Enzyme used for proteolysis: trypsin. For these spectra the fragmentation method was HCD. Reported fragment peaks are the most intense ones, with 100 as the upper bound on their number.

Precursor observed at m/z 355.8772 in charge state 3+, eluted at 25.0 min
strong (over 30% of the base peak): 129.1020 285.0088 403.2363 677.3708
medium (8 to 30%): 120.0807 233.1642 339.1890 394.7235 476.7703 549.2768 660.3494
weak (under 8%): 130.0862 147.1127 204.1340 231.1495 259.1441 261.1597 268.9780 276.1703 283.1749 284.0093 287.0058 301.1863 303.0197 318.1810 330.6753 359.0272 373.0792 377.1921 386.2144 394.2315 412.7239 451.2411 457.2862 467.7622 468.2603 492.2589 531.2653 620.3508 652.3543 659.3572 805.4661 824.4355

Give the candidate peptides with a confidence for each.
{"IFKGYRPGK": "very high, 99%"}

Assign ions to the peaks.
147.11 y1 | 204.13 y2 | 301.19 y3 | 457.29 y4 | 620.35 y5 | 677.37 y6 | 339.19 y6 2+ | 805.47 y7 | 403.24 y7 2+ | 476.77 y8 2+ | 318.18 y8 3+ | 261.16 b2 | 129.10 y1-H2O | 130.09 y1-NH3 | 283.17 y3-H2O | 660.35 y6-NH3 | 330.68 y6-NH3 2+ | 394.72 y7-NH3 2+ | 468.26 y8-NH3 2+ | 233.16 a2 | 276.17 internal FK | 377.19 internal GYR | 120.08 imm(F)